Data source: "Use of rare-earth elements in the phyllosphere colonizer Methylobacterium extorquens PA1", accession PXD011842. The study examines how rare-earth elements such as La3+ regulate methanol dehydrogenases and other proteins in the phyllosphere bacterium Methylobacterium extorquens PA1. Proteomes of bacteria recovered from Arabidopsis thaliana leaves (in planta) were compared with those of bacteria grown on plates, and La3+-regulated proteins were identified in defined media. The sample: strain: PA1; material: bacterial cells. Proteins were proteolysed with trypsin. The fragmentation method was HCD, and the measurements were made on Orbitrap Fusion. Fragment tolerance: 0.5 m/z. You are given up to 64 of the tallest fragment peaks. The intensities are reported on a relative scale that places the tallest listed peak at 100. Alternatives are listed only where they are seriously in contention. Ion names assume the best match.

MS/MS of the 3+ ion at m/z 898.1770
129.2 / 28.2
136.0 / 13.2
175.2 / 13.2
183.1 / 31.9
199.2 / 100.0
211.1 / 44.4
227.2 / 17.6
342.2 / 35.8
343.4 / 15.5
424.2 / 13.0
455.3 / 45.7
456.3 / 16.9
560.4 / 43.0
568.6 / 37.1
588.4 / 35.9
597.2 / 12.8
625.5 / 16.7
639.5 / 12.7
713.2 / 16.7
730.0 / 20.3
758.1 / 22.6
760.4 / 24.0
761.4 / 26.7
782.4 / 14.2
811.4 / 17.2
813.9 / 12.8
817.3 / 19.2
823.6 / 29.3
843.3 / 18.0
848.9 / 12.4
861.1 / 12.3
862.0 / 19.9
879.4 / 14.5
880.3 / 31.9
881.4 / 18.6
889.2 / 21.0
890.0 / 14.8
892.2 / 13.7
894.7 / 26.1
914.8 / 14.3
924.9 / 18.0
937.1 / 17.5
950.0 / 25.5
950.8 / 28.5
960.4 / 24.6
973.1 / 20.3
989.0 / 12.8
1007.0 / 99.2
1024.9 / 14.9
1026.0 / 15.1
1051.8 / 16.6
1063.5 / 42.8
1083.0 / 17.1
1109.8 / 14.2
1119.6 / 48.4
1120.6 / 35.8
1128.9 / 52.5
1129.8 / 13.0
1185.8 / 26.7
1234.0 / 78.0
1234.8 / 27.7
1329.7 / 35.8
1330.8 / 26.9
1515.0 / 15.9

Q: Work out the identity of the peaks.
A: 199.2 (a2), 1007.0 (y19²⁺), 1234.0 (y23²⁺), 1128.9 (y21²⁺), 1119.6 (y10), 560.4 (y10²⁺), 1063.5 (y20²⁺), 568.6 (b5), 588.4 (y5), 1120.6 (y10 13C), 1329.7 (y12), 1330.8 (y12 13C), 950.0 (y18²⁺), 760.4 (y7), 758.1 (y14²⁺), 227.2 (b2), 1515.0 (y14), 879.4 (y16²⁺), 914.8 (y17²⁺), 892.2 (precursor-H2O³⁺), 175.2 (y1), 136.0 (imm(Y))

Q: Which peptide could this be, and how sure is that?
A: LIPLMILAALEGKPLPVYGDGLNER
Probability: 99%
Next best: none

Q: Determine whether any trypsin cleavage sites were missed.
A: Count: 0.

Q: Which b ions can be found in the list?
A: b2 and b5.

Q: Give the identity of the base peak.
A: m/z 199.2 represents a2, namely the first 2 residues (LI), charge 1+, minus CO.